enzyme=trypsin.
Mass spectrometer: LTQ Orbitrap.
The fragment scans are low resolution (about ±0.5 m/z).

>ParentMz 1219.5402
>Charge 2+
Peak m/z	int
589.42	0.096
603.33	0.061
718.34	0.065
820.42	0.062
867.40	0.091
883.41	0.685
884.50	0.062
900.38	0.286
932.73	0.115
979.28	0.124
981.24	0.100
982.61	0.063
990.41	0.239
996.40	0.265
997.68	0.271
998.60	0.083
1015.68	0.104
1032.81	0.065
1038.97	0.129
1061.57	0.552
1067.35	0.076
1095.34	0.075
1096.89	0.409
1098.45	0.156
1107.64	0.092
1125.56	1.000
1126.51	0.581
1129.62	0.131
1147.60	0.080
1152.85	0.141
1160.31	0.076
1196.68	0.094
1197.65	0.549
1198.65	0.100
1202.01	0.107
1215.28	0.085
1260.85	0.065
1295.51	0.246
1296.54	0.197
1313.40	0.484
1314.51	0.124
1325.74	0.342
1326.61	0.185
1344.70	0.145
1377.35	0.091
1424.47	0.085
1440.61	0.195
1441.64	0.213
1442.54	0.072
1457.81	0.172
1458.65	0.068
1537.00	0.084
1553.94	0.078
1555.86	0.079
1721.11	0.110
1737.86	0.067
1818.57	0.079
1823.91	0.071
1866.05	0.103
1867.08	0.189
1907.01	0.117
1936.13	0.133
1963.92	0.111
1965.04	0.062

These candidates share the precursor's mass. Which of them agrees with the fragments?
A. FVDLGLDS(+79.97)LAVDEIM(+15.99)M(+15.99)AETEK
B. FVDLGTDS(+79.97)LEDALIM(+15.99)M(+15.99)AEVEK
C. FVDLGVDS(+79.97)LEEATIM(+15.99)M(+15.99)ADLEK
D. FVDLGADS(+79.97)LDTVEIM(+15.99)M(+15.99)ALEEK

Option D.

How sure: 0.99
Marked peaks: 589.42 y5; 883.41 y7; 996.40 y8; 1125.56 y9; 1325.74 y11; 1440.61 y12; 1553.94 y13; 1907.01 y16; 1963.92 y17; 982.61 y17^2+; 1038.97 y18^2+; 603.33 b6; 1313.40 b12; 1555.86 b14; 1107.64 y9-18; 1737.86 y15-98; 1818.57 y15-17; 867.40 b8-18; 900.38 b9-98; 1095.34 b10-18; 1295.51 b12-18; 1344.70 b13-98; 1424.47 b13-18; 1457.81 b14-98; 1096.89 y19^2+ or y20-98^2+; 884.50 y7 M+1; 1126.51 y9 M+1; 1296.54 b12-18 M+1; 1314.51 b12 M+1; 1326.61 y11 M+1; 1441.64 y12 M+1; 1458.65 b14-98 M+1; 1965.04 y17 M+1